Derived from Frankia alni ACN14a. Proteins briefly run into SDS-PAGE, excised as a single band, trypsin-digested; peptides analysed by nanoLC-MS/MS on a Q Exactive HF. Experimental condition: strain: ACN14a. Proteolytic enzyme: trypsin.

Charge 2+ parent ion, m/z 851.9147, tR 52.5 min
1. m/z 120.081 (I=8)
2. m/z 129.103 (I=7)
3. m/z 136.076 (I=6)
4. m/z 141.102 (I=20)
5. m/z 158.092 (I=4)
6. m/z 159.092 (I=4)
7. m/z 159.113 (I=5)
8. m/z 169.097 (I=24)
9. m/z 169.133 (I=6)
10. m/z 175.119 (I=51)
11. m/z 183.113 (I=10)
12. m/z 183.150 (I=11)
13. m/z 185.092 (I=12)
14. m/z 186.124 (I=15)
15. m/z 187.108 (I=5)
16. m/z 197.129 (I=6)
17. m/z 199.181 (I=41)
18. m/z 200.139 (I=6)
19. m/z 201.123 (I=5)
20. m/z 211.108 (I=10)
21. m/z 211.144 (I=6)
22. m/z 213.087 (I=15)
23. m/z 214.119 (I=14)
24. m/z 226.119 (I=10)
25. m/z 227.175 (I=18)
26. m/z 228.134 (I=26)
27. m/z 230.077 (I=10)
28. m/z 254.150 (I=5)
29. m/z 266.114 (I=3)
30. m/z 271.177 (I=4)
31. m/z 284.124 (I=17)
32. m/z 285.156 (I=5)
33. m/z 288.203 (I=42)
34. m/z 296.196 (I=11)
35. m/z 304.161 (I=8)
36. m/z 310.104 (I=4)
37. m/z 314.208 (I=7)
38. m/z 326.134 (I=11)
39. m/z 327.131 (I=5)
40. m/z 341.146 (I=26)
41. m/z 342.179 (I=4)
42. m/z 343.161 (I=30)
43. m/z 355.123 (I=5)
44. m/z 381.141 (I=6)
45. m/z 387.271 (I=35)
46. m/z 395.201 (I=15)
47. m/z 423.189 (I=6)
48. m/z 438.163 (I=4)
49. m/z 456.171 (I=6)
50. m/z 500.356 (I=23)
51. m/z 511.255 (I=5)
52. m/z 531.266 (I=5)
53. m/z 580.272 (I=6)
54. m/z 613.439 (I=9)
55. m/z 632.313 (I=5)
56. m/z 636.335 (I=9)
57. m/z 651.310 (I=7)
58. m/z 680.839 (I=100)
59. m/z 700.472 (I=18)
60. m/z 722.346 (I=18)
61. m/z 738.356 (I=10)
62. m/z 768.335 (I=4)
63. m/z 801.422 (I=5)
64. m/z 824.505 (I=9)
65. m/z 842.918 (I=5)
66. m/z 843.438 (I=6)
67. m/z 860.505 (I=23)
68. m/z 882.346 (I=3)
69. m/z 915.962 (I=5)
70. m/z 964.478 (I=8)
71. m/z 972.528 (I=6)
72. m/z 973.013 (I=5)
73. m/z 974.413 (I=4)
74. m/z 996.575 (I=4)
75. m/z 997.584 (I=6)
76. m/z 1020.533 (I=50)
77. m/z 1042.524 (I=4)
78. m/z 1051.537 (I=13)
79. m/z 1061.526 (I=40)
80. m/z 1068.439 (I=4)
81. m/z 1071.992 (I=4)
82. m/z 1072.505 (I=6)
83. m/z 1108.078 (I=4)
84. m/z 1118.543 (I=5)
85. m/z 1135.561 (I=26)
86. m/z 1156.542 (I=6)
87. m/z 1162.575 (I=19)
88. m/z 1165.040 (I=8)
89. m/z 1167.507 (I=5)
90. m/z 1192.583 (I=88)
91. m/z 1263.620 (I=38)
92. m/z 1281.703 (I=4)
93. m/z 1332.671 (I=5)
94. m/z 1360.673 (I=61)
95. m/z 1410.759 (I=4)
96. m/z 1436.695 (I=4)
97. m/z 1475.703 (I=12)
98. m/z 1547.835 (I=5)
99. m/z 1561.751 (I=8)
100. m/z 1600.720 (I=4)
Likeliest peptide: LNDPAGDC[+57.0215]C[+57.0215]SLLVLR (0.99)
Chemical formula: C70H119N21O24S2
Monoisotopic mass: 1701.8178 Da
Precursor mass error: -1.7 ppm
Intensity explained: 69%
Bonds covered: 13 of 14
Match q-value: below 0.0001
Species: Frankia alni
Order not fixed by the main ion series: L1-N2
Labelled peaks: [(175.119, "y1"), (288.203, "y2"), (387.271, "y3"), (500.356, "y4"), (613.439, "y5"), (700.472, "y6"), (860.505, "y7"), (1020.533, "y8"), (1135.561, "y9"), (1192.583, "y10"), (1263.620, "y11"), (632.313, "y11²⁺"), (1360.673, "y12"), (680.839, "y12²⁺"), (1475.703, "y13"), (738.356, "y13²⁺"), (228.134, "b2"), (343.161, "b3"), (511.255, "b5"), (158.092, "y1-NH3"), (271.177, "y2-NH3"), (1118.543, "y9-NH3"), (211.108, "b2-NH3"), (326.134, "b3-NH3"), (423.189, "b4-NH3"), (200.139, "a2"), (842.918, "parent-H2O²⁺"), (141.102, "internal-PA-CO"), (169.097, "internal-PA"), (183.113, "internal-SL-H2O"), (185.092, "internal-DP-CO"), (199.181, "internal-LL-CO"), (201.123, "internal-SL"), (213.087, "internal-DP"), (226.119, "internal-PAG"), (227.175, "internal-LL"), (230.077, "internal-ND"), (284.124, "internal-DPA"), (296.196, "internal-SLL-H2O"), (314.208, "internal-SLL"), (327.131, "internal-NDP"), (341.146, "internal-DPAG")]